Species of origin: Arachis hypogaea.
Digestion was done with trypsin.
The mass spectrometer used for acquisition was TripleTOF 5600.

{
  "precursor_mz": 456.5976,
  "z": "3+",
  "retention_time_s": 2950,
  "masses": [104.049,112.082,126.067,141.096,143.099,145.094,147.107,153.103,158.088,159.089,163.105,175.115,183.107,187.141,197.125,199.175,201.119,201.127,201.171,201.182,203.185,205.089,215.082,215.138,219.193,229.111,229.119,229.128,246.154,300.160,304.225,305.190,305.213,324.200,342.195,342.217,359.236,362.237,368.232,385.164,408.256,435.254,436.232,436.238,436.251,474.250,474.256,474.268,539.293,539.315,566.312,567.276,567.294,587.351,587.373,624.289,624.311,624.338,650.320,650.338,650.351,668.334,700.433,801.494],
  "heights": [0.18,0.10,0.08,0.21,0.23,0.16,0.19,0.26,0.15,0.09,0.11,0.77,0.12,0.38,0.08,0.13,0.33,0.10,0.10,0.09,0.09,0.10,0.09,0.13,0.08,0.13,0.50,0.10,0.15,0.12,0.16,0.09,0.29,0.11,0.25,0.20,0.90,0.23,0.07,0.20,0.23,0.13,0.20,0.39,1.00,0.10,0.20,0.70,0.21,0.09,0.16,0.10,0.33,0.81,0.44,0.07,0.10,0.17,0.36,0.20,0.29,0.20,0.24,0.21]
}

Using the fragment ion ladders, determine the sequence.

The precursor at m/z 456.5976, charge 3+, has a neutral mass of 1366.771 Da.

From the C-terminus, the y series, with water plus one proton (19.018) as its origin:
y2 246.154: +227.136 = a gap, perhaps A + R, or L/I + N, or Q + V
y3 359.236: +113.082 = L/I
y4 474.268: +115.032 = D
y5 587.351: +113.083 = L/I
y6 700.433: +113.082 = L/I
y7 801.494: +101.061 = T
From the end of the y ladder to the whole peptide (MH+): 566.28 = a gap, perhaps D + F, or D + M(+15.99), or M + M, after taking off the terminal +304.21

Start at 1.007 (a proton) and follow the b series from the N-terminus:
b1 436.251: +435.244 = M with the terminal +304.21
b2 567.294: +131.043 = M
b3 668.334: +101.040 = T

Putting the steps together: [+304.2054]-MMTLLDL<227.136>. This is not a full sequence. L stands for leucine or isoleucine, which have the same mass.

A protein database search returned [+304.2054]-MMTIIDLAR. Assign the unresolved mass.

227.136 Da is AR, whose residues add up to 227.138.
The whole peptide comes to 1366.762 Da, against 1366.771 measured.

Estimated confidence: 99%
Peak annotations: 229.128 [y_2-17], 246.154 [y_2], 305.213 [intact tag], 342.217 [y_3-17], 359.236 [y_3], 408.256 [a_1], 436.251 [b_1], 474.268 [y_4], 539.293 [a_2], 567.294 [b_2], 587.351 [y_5], 650.338 [b_3-18], 668.334 [b_3], 700.433 [y_6], 801.494 [y_7]